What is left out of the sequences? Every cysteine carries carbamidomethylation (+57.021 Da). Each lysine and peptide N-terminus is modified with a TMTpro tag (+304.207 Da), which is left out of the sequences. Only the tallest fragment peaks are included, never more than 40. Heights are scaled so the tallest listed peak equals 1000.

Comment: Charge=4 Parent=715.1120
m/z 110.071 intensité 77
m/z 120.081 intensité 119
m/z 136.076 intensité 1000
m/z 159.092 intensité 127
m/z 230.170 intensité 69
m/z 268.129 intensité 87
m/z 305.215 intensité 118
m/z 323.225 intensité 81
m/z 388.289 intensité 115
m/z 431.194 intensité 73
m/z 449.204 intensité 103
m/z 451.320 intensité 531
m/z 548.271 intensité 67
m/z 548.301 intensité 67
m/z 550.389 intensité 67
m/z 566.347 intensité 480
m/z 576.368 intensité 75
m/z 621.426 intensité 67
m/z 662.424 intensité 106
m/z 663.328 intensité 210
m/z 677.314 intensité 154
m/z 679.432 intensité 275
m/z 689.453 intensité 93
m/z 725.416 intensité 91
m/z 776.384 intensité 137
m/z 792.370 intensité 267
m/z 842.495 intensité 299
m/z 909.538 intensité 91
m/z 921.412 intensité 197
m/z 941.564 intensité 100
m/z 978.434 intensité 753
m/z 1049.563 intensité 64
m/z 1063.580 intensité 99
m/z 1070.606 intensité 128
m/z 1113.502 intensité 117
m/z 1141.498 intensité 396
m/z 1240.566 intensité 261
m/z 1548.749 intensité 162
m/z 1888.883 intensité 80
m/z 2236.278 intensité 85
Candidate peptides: {"NEDEEGYVPTSYVEVYLDK": "99%"}
Modifications: only the fixed ones
Matched intensity: 74%
Bond coverage: 13 of 18
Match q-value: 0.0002
Protein match: Formin-binding protein 1 (Fnbp1, Q8R511)
Protein positions: 593-611
Neutral mass: 2856.419 Da
Order not fixed by the main ion series: N1-E2, P9-V13
Ion assignments: 136.076 = immonium Y, 305.215 = cleaved tag, 449.204 = int(EGYV), 451.320 = y1, 548.271 = int(PTSYV), 548.301 = b2, 566.347 = y2, 663.328 = b3, 677.314 = int(PTSYVE), 679.432 = y3, 792.370 = b4, 842.495 = y4, 921.412 = b5, 941.564 = y5, 978.434 = b6, 1070.606 = y6, 1113.502 = a7, 1141.498 = b7, 1240.566 = b8

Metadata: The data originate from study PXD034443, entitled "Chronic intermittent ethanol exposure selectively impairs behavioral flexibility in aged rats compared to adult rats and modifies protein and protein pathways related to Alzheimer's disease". The sample material stems from Rattus norvegicus. Conditions of this sample: material: hippocampus; time: young adult (8 weeks old at start); tmt mix: ethanol gavage and water gavage rats; fraction: 14. The proteins were cleaved with trypsin. Instrument of acquisition: Q Exactive HF.